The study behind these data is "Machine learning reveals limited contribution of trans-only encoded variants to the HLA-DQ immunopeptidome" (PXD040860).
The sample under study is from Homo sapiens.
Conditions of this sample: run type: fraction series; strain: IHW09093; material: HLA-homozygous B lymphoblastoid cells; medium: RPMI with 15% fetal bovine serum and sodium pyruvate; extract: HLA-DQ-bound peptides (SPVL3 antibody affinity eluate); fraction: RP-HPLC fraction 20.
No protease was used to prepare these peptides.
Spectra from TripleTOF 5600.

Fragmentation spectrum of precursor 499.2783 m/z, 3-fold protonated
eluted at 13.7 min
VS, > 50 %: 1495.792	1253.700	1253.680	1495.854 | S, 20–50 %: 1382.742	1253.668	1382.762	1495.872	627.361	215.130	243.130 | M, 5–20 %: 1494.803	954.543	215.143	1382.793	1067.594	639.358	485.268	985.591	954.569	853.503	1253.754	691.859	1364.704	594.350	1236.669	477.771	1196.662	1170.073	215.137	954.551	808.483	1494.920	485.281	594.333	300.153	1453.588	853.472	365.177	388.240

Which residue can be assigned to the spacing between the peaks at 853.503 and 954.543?
The match is threonine (T): gap 101.040, residue mass 101.048.

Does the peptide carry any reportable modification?
No, none to report.

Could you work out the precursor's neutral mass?
Taking the proton mass 1.00728 off the m/z and then multiplying by 3 gives 1494.813 Da.

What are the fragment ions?
y3+: 388.240
y5+: 639.358
y7+: 853.503
y8+: 954.543
y8++: 477.771
y9+: 1067.594
y10+: 1196.662
y11+: 1253.680
y11++: 627.361
y12+: 1382.742
y12++: 691.859
b2+: 243.130
b3+: 300.153
b11+: 1236.669
y12-H2O+: 1364.704
a2+: 215.137
p+: 1495.792

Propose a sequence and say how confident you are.
LEGEITTLNHKLQ
Reliability: high, 99%

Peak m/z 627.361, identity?
Assignment for m/z 627.361: y11++, i.e. the last 11 residues (GEITTLNHKLQ), charge 2+.

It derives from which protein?
Bone marrow stromal antigen 2 (BST2, Q10589), residues 116 to 128.